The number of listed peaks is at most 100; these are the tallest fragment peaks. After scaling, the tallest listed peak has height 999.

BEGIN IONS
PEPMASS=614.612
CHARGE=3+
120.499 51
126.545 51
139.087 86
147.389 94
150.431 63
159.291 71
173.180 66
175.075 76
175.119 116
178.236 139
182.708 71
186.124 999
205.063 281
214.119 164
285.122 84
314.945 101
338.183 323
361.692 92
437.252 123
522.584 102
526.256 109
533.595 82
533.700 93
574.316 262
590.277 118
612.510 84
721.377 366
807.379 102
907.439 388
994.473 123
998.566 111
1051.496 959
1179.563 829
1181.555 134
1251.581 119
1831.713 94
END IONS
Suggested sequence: NVM(ox)GSSAGAGSGEFHVYR (99%)
Molecular formula: C77H116N24O27S
Calculated mass: 1840.8162 Da
Intensity explained: 72%
Bonds covered: 10 of 17
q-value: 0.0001
Precursor neutral mass: 1840.814 Da
Matched peaks: {"y1": 175.119, "a2": 186.124, "int(M(ox)G)": 205.063, "b2": 214.119, "y2": 338.183, "y3": 437.252, "y9^2": 526.256, "y4": 574.316, "y11^2": 590.277, "y5": 721.377, "y7": 907.439, "y8": 994.473, "y9": 1051.496, "y11": 1179.563}

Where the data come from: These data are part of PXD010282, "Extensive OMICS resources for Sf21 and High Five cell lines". Species listed for the study: Spodoptera frugiperda and Trichoplusia ni. Digested with trypsin. Peaks come from MaxQuant's processed lists, in which most multiply charged fragments are given as 1+.